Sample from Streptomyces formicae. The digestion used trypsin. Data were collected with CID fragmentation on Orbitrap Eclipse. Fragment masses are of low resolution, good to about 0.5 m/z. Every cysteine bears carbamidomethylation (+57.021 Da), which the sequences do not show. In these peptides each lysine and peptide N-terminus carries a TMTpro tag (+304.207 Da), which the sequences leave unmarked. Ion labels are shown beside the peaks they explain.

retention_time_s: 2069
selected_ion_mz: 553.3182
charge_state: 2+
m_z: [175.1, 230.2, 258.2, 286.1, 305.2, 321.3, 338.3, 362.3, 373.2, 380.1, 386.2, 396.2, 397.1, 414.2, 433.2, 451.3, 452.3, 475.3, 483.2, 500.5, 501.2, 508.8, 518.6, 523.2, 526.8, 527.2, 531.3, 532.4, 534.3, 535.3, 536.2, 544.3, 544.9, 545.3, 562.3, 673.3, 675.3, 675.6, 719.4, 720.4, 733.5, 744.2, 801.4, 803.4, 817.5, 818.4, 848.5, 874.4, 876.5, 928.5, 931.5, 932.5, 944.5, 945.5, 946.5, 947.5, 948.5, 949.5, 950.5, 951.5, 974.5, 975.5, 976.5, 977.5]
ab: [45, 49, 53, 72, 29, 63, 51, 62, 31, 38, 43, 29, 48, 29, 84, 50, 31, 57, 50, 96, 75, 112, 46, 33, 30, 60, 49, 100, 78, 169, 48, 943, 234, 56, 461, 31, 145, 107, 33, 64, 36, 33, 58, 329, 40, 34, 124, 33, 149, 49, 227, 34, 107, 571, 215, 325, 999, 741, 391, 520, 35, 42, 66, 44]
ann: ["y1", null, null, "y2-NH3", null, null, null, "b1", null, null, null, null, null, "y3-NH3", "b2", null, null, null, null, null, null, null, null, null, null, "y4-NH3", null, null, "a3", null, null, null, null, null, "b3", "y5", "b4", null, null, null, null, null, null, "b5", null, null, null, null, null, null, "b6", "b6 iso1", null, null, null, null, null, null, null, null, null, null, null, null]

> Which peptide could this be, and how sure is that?
* GAELQQR, probability 99%